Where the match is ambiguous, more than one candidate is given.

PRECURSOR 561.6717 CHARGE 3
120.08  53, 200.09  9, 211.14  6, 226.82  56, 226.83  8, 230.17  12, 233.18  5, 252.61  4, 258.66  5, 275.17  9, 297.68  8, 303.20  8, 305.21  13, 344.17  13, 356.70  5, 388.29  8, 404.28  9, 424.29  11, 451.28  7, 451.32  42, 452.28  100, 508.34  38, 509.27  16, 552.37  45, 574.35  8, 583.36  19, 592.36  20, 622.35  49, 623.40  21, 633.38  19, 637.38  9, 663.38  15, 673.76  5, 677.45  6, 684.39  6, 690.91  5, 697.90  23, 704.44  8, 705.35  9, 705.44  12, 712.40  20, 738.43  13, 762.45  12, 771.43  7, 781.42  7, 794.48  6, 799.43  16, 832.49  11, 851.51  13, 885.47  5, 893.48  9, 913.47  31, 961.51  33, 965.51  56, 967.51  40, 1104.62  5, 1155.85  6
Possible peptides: {"(+304.21)-M(+15.99)GLPILTEGK(+304.21)": "65%", "(+304.21)-M(+15.99)GLPLLTEGK(+304.21)": "35%"}
Leucine and isoleucine cannot be told apart here.
Interpreted peaks for the leading candidate: 451.32 y1 +K(+304.21), 508.34 y2 +G, 637.38 y3 +E, 738.43 y4 +T, 851.51 y5 +L, 509.27 b2 +(+304.21)-M(+15.99)G, 622.35 b3 +L, 832.49 b5 +PI, 305.21 whole tag

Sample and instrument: For digestion, trypsin was used. The peptides were measured on Orbitrap Fusion Lumos.